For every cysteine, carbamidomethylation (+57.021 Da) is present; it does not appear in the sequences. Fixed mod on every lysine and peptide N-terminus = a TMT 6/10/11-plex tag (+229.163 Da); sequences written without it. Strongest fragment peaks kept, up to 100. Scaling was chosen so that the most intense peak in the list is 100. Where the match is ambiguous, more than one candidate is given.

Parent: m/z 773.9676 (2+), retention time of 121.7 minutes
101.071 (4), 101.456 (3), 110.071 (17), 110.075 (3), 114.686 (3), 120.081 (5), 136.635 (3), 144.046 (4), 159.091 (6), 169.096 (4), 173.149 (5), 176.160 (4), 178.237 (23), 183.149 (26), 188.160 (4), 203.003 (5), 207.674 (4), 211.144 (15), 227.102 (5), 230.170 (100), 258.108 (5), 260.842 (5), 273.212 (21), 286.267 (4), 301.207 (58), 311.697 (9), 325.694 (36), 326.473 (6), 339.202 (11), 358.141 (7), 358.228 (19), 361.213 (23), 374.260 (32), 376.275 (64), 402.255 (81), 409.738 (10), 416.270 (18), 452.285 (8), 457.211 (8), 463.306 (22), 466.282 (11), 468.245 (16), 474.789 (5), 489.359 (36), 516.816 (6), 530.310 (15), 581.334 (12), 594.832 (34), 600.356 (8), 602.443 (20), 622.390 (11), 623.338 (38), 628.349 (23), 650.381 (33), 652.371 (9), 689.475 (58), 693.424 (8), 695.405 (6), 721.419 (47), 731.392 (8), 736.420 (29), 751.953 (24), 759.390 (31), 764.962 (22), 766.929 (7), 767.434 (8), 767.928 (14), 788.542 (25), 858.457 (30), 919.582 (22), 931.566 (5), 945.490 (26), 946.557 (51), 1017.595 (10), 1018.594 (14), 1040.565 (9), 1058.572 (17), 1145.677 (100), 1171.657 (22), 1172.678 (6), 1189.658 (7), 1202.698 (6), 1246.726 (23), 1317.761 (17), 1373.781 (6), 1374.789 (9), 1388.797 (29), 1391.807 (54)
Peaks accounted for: 376.275 -> y1 +K | 489.359 -> y2 +L | 602.443 -> y3 +L | 689.475 -> y4 +S | 788.542 -> y5 +V | 919.582 -> y6 +M | 1145.677 -> y8 +PE | 1246.726 -> y9 +T | 301.207 -> b1 +A | 402.255 -> b2 +T | 628.349 -> b4 +PE | 759.390 -> b5 +M | 858.457 -> b6 +V | 945.490 -> b7 +S | 1058.572 -> b8 +L | 1171.657 -> b9 +L | 1040.565 -> b8-18 | 273.212 -> a1 | 374.260 -> a2 | 600.356 -> a4 | 731.392 -> a5 | 764.962 -> precursor-18^2 | 227.102 -> internal PE | 358.141 -> internal PEM | 457.211 -> internal PEMV | 230.170 -> cleaved tag
Shortlist: {"ATPEMVSLLK": "99%"}
PTMs: only the fixed ones; Formula: C64[13C]8H125N13[15N]2O19S; Error: +0.0 ppm; Share of listed intensity explained: 50%; Cleavages seen: 8 of 9; Source protein: Glutaryl-CoA dehydrogenase, mitochondrial (GCDH, A0ABI8ARR6); Residues: 362-371; Taxon: Felis catus; Precursor neutral mass: 1545.921 Da; Order taken from the database: P3-E4

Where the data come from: Biological source: Felis catus. Sample conditions: material: kidney medulla. Digestion was done with trypsin. Instrument: Orbitrap Fusion Lumos.